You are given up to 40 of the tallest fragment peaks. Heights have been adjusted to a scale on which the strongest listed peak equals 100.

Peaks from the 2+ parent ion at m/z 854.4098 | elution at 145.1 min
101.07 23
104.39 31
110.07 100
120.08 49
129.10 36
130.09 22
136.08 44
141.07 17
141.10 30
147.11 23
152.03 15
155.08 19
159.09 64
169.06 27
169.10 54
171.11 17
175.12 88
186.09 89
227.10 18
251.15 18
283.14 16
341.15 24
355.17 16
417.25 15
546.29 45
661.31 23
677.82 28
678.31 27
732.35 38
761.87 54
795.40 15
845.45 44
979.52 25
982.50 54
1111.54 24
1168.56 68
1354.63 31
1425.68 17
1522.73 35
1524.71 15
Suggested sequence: GQPAWGEHLADELER
Estimated probability: 0.99
PTMs: none | Molecular formula: C74H110N22O25 | Monoisotopic mass: 1706.8012 Da | Mass error: +2.2 ppm | Intensity explained: 71% | Organism: Bordetella bronchiseptica | Measured neutral mass: 1706.805 Da
Labelled peaks:
* 175.12 = y1
* 417.25 = y3
* 546.29 = y4
* 661.31 = y5
* 732.35 = y6
* 845.45 = y7
* 982.50 = y8
* 1111.54 = y9
* 1168.56 = y10
* 1354.63 = y11
* 677.82 = y11^2
* 1425.68 = y12
* 1522.73 = y13
* 761.87 = y13^2
* 186.09 = b2
* 283.14 = b3
* 169.06 = b2-NH3
* 141.10 = internal PA-CO
* 169.10 = internal PA
* 251.15 = internal HL
* 355.17 = internal PAW
* 101.07 = imm. Q
* 110.07 = imm. H
* 159.09 = imm. W

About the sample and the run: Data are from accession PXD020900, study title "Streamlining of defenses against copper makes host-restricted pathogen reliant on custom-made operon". The sample analysed here came from Bordetella bronchiseptica. Sample details: material: cells; medium: Stainer-Scholte medium. The protease here was trypsin. Spectrometer: Q Exactive.